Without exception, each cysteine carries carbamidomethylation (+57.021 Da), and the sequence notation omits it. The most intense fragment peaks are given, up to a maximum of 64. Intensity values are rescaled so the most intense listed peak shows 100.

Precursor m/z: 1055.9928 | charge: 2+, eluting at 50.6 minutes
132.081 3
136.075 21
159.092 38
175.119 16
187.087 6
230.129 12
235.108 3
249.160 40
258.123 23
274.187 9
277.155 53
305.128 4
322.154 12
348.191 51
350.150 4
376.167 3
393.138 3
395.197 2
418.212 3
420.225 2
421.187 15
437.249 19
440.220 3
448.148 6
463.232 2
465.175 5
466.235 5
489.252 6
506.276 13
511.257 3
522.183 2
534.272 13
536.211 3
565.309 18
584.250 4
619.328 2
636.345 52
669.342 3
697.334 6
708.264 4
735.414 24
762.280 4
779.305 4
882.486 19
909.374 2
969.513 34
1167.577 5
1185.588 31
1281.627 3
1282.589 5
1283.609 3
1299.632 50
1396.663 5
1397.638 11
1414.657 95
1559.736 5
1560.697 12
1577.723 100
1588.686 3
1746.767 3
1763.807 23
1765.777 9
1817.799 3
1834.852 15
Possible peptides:
1. LYAWYDNESSFVAQYVR, 99%
Mods: none; Explained intensity: 91%; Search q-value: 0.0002; Observed mass: 2109.971 Da
Labelled peaks: 136.075 = immonium Y, 159.092 = immonium W, 175.119 = y1, 230.129 = internal AW-CO, 235.108 = internal YA, 249.160 = a2, 258.123 = internal AW, 274.187 = y2, 277.155 = b2, 322.154 = internal WY-CO, 348.191 = b3, 350.150 = internal WY, 393.138 = internal YDN, 420.225 = y3-NH3, 421.187 = internal YAW, 437.249 = y3, 465.175 = internal WYD, 506.276 = a4, 522.183 = internal YDNE, 534.272 = b4, 536.211 = internal AWYD, 565.309 = y4, 584.250 = internal YAWY, 636.345 = y5, 669.342 = a5, 697.334 = b5, 735.414 = y6, 882.486 = y7, 909.374 = b7-NH3, 969.513 = y8, 1167.577 = y10-H2O, 1185.588 = y10, 1281.627 = y11-H2O, 1299.632 = y11, 1397.638 = y12-NH3, 1414.657 = y12, 1560.697 = y13-NH3, 1577.723 = y13, 1746.767 = y14-NH3, 1763.807 = y14, 1817.799 = y15-NH3, 1834.852 = y15

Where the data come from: enzyme=trypsin. The peptide ions were fragmented by HCD; the mass spectrometer was LTQ Orbitrap Elite.